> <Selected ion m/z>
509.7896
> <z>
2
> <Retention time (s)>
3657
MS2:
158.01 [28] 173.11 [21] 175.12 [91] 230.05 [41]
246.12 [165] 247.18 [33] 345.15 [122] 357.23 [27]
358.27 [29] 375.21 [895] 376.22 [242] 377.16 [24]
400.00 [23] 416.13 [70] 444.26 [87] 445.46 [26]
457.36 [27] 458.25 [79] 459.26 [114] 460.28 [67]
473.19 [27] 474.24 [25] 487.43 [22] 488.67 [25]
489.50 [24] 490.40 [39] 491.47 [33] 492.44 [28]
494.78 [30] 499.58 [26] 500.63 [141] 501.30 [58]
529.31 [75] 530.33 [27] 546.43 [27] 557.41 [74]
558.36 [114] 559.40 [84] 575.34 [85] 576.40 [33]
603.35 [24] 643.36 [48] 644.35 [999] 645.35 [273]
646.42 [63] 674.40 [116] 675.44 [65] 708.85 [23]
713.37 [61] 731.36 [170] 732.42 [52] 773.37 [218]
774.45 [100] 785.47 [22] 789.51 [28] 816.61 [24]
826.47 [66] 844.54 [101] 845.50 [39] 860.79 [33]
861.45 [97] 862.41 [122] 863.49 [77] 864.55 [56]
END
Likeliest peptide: [+229.1629]-DAIDSIR
Estimated confidence: secure
Modifications: a TMT 6/10/11-plex tag on the N-terminus
Calculated mass: 1017.5658 Da
Explained intensity: 63%
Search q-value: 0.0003
Source protein: Ribosome-recycling factor (frr, Q31QY0)
Location: 131-137
Protein's organism: Synechococcus elongatus
Precursor neutral mass: 1017.565 Da
Fragment annotation:
  175.12 y1
  246.12 y4^2
  345.15 b1
  357.23 y3-H2O
  358.27 y3-NH3
  375.21 y3
  376.22 y3 M+1
  473.19 y4-NH3
  500.63 p-H2O^2
  529.31 b3
  530.33 b3 M+1
  603.35 y5
  644.35 b4
  645.35 b4 M+1
  674.40 y6
  675.44 y6 M+1
  713.37 b5-H2O
  731.36 b5
  732.42 b5 M+1
  826.47 b6-H2O
  844.54 b6
  845.50 b6 M+1

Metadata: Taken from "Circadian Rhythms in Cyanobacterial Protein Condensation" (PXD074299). Species of origin: Synechococcus elongatus PCC 7942 = FACHB-805. Enzymatic digestion was performed using trypsin. Data were collected with CID fragmentation on Orbitrap Fusion Lumos. Low-resolution MS/MS; allow 0.5 m/z on fragment masses.